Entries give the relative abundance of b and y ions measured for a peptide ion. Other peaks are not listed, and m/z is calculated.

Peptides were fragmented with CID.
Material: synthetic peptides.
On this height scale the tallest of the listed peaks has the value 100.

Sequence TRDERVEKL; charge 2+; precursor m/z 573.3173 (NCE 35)
mz[258.156]=5 (b2)
mz[260.197]=2 (y2)
mz[329.667]=6 (b5^2+)
mz[373.183]=25 (b3)
mz[379.201]=2 (b6^2+)
mz[389.239]=1 (y3)
mz[443.723]=29 (b7^2+)
mz[488.308]=2 (y4)
mz[502.226]=9 (b4)
mz[507.770]=100 (b8^2+)
mz[522.793]=4 (y8^2+)
mz[644.409]=9 (y5)
mz[658.327]=2 (b5)
mz[757.395]=2 (b6)
mz[773.452]=23 (y6)
mz[888.479]=13 (y7)

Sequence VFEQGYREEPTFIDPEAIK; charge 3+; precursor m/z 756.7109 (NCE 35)
mz[247.144]=10 (b2)
mz[260.197]=1 (y2)
mz[331.234]=3 (y3)
mz[376.187]=7 (b3)
mz[393.224]=2 (y7^2+)
mz[440.719]=1 (b7^2+)
mz[460.277]=2 (y4)
mz[466.758]=3 (y8^2+)
mz[504.245]=6 (b4)
mz[505.241]=8 (b8^2+)
mz[557.329]=91 (y5)
mz[561.267]=7 (b5)
mz[565.808]=78 (y10^2+)
mz[569.762]=45 (b9^2+)
mz[618.288]=15 (b10^2+)
mz[630.330]=4 (y11^2+)
mz[668.812]=50 (b11^2+)
mz[672.356]=50 (y6)
mz[694.851]=2 (y12^2+)
mz[724.330]=27 (b6)
mz[742.346]=31 (b12^2+)
mz[772.901]=13 (y13^2+)
mz[785.440]=64 (y7)
mz[798.888]=32 (b13^2+)
mz[854.433]=15 (y14^2+)
mz[856.402]=19 (b14^2+)
mz[880.431]=11 (b7)
mz[882.944]=28 (y15^2+)
mz[904.928]=2 (b15^2+)
mz[932.509]=43 (y8)
mz[946.973]=47 (y16^2+)
mz[969.449]=2 (b16^2+)
mz[1004.968]=8 (b17^2+)
mz[1009.474]=10 (b8)
mz[1011.494]=100 (y17^2+)
mz[1033.556]=15 (y9)
mz[1061.510]=12 (b18^2+)
mz[1085.029]=8 (y18^2+)
mz[1130.609]=48 (y10)
mz[1138.516]=89 (b9)
mz[1336.617]=3 (b11)

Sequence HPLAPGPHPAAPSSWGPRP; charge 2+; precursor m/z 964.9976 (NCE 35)
mz[419.240]=5 (b4)
mz[426.246]=1 (y4)
mz[573.314]=2 (b6)
mz[678.844]=3 (y13^2+)
mz[707.355]=4 (y14^2+)
mz[755.881]=46 (y15^2+)
mz[791.400]=59 (y16^2+)
mz[807.426]=4 (b8)
mz[847.942]=100 (y17^2+)
mz[883.442]=17 (y8)
mz[896.468]=66 (y18^2+)
mz[907.466]=12 (b18^2+)
mz[1046.553]=4 (b11)
mz[1122.569]=16 (y11)
mz[1356.681]=4 (y13)
mz[1413.702]=1 (y14)
mz[1503.749]=1 (b15)
mz[1510.755]=25 (y15)
mz[1581.792]=16 (y16)
mz[1694.876]=3 (y17)

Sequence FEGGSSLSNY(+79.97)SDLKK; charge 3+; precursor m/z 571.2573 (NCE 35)
mz[277.118]=10 (b2)
mz[474.215]=1 (y7^2+)
mz[517.731]=2 (y8^2+)
mz[565.225]=3 (b6)
mz[590.351]=1 (y5)
mz[617.789]=2 (y10^2+)
mz[661.305]=2 (y11^2+)
mz[689.816]=2 (y12^2+)
mz[718.327]=100 (y13^2+)
mz[783.330]=6 (b14^2+)
mz[1034.455]=1 (y8)